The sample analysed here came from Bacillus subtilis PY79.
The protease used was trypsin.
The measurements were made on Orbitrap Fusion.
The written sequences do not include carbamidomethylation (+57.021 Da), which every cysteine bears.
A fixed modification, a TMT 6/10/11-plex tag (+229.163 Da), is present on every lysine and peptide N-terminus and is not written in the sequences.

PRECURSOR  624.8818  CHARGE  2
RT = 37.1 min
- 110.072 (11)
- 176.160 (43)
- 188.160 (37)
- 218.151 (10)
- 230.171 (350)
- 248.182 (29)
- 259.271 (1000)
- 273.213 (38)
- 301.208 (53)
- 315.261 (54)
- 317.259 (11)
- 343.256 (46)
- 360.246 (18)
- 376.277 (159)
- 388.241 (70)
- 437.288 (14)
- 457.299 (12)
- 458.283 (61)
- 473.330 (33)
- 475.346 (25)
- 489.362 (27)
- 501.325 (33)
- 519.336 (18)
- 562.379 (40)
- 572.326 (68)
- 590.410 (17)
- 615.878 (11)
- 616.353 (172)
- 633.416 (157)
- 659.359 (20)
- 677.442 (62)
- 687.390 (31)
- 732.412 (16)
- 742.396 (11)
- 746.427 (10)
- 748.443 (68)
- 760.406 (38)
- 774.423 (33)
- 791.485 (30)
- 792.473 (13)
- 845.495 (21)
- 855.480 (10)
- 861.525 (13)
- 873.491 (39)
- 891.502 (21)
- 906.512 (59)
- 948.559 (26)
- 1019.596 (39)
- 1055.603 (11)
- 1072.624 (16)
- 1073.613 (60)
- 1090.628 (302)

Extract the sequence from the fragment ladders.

The precursor at m/z 624.8818, charge 2+, has a neutral mass of 1247.749 Da.

y ions, from the C-terminus, starting at water plus a proton (19.018):
y1 376.277: +357.259 = K(+229.16)
y2 475.346: +99.069 = V
y3 562.379: +87.033 = S
y4 633.416: +71.037 = A
y5 748.443: +115.027 = D
y6 861.525: +113.082 = L/I
y7 948.559: +87.034 = S
Delta (MH+ - last y): 300.20 = A with the terminal +229.16

b-ion ladder, read starting at the N-terminus, from a single proton (1.007):
b1 301.208: +300.201 = A with the terminal +229.16
b2 388.241: +87.033 = S
b3 501.325: +113.084 = L/I
b4 616.353: +115.028 = D
b5 687.390: +71.037 = A
b6 774.423: +87.033 = S
b7 873.491: +99.068 = V
Difference between MH+ less water and the last b ion: 357.25 = K(+229.16)

ASLDASVK matches; calculated mass 1247.749 Da. Telling L from I takes more than these masses.

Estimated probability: 99%
Labelled peaks:
m/z 376.277: y1
m/z 475.346: y2
m/z 562.379: y3
m/z 633.416: y4
m/z 748.443: y5
m/z 861.525: y6
m/z 948.559: y7
m/z 301.208: b1
m/z 388.241: b2
m/z 501.325: b3
m/z 616.353: b4
m/z 687.390: b5
m/z 774.423: b6
m/z 873.491: b7
m/z 855.480: b7-18
m/z 273.213: a1
m/z 360.246: a2
m/z 473.330: a3
m/z 746.427: a6
m/z 845.495: a7
m/z 615.878: p-18^2
m/z 230.171: whole tag